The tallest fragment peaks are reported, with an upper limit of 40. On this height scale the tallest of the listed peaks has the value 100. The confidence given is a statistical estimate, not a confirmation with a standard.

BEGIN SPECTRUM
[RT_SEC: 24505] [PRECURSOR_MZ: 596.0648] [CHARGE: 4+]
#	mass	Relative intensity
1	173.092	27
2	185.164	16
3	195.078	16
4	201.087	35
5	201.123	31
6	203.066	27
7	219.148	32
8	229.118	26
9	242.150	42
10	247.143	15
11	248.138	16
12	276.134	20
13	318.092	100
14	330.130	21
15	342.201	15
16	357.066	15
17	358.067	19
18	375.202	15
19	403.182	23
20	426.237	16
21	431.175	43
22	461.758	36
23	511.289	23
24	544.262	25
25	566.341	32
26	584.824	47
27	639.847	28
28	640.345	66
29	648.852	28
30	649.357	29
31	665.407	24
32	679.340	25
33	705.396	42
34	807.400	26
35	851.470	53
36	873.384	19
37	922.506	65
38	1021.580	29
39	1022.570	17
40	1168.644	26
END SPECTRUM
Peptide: SDDLIAEEVIQFVAGEVGPHKK (confidence 0.99)
PTMs: none
Theoretical neutral mass: 2380.2274 Da
Bond coverage: 13 of 21
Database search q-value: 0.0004
Precursor neutral mass: 2380.230 Da
Order not shown by the fragments: S1-D2, A6-E8, G15-E16, G18-K22
Ion assignments: int. AE-CO at 173.092; int. AE at 201.087; int. DL-CO at 201.123; b2 at 203.066; int. FV-CO at 219.148; int. DL at 229.118; int. IQ at 242.150; int. FV at 247.143; int. QF-CO at 248.138; int. QF at 276.134; b3 at 318.092; int. AEE at 330.130; int. DLI at 342.201; int. QFV at 375.202; a4 at 403.182; y8^2 at 426.237; b4 at 431.175; y9^2 at 461.758; y10^2 at 511.289; b5 at 544.262; y5 at 566.341; y11^2 at 584.824; y12-H2O^2 at 639.847; y12-NH3^2 at 640.345; y12^2 at 648.852; y12^2 iso1 at 649.357; y6 at 665.407; y13^2 at 705.396; y8 at 851.470; b8 at 873.384; y9 at 922.506; y10 at 1021.580; y11 at 1168.644

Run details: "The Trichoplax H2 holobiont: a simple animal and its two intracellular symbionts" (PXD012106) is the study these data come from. The sample analysed here came from Trichoplax sp. H2. The sample: material: whole animals. The sample was digested using trypsin. Setup: Q Exactive, HCD.